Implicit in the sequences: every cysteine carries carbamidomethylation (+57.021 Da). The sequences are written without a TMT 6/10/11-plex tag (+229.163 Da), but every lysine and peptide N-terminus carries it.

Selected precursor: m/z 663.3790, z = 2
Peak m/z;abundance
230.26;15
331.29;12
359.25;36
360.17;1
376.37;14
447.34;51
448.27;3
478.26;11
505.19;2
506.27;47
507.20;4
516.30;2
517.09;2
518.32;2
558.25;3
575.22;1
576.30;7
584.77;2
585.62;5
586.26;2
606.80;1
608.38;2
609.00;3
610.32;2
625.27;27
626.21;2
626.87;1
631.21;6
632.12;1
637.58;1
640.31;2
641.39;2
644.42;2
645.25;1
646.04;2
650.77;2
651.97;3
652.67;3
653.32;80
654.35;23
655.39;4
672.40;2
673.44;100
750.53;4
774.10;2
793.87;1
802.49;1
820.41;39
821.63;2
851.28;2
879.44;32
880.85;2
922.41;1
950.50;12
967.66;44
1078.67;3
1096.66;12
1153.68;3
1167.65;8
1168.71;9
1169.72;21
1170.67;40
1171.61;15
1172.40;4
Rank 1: EFFPEAK
Estimated probability: 0.99
Other contenders: none in contention
PTMs: only the fixed ones | Chemical formula: C58[13C]8H98N10[15N]2O16 | Calculated mass: 1324.7433 Da | Error: +0.1 ppm | Cleavages seen: 6 of 6 | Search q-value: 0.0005 | Source protein: Thioredoxin domain (PAPYR_7167, A0ABQ8UDM0) | Observed mass: 1324.743 Da
Identified fragments:
  673.44 y4+
  653.32 b3+
  447.34 y2+
  506.27 b2+
  967.66 y6+
  820.41 y5+
  359.25 b1+
  879.44 b5+
  625.27 a3+
  376.37 y1+
  331.29 a1+
  950.50 b6+
  478.26 a2+
  576.30 y3+
  507.20 b2+ iso1
  750.53 b4+
  448.27 y2+ iso1
  802.49 y5-H2O+
  360.17 b1+ iso1

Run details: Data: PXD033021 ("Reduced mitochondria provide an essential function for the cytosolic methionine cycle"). The sample analysed here came from Paratrimastix pyriformis. Conditions of this sample: material: cells; tmt channels: differential centrifugation subcellular fractions (LOPIT). The digesting enzyme was trypsin. Setup: Orbitrap Fusion, CID. Fragment tolerance: 0.5 m/z.